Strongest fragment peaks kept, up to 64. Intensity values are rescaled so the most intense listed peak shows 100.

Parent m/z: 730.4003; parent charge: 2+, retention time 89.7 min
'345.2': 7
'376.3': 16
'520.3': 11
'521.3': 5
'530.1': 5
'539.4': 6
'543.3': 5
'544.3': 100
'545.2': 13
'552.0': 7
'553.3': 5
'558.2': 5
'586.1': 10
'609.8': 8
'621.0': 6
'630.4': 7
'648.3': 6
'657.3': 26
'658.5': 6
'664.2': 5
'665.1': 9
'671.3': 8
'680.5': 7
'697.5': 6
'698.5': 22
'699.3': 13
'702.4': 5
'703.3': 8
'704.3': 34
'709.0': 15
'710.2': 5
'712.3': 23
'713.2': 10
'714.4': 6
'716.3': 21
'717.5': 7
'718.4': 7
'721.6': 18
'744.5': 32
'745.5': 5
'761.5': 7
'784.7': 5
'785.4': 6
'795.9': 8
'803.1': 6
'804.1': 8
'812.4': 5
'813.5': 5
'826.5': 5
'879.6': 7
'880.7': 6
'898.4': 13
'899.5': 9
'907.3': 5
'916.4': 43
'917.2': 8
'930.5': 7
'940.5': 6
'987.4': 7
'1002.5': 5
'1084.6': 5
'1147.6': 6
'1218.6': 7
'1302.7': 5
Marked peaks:
- y3+, 544.3
- b8+, 916.4
- y5+, 744.5
- y4+, 657.3
- b6+, 716.3
- p-H2O++, 721.6
- y1+, 376.3
- y3+ isotope, 545.2
- b8-H2O+, 898.4
- y10-H2O++, 665.1
- b8-H2O+ isotope, 899.5
- b8+ isotope, 917.2
- y9++, 609.8
- y6+, 930.5
- b6+ isotope, 717.5
- y9+, 1218.6
- y4+ isotope, 658.5
- b7-H2O+, 785.4
- y8+, 1147.6
- y5+ isotope, 745.5
- b10+, 1084.6
Putative peptide: LQAC[Carbamidomethyl]GWSLPAK[TMT6plex] (confident)
Elemental formula: C63[13C]4H107N16[15N]O17S
Mass error: +0.3 ppm
Share of listed intensity explained: 51%
Cleavages seen: 7 of 10
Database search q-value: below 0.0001
Taxon: Homo sapiens
Residues whose order the peaks leave open: L1-Q2, C4-G5, P9-A10

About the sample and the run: The sample is from Homo sapiens. The digestion used trypsin. Precursors were fragmented using CID; instrument: Orbitrap Fusion Lumos. Expect fragment mass errors of up to 0.5 m/z.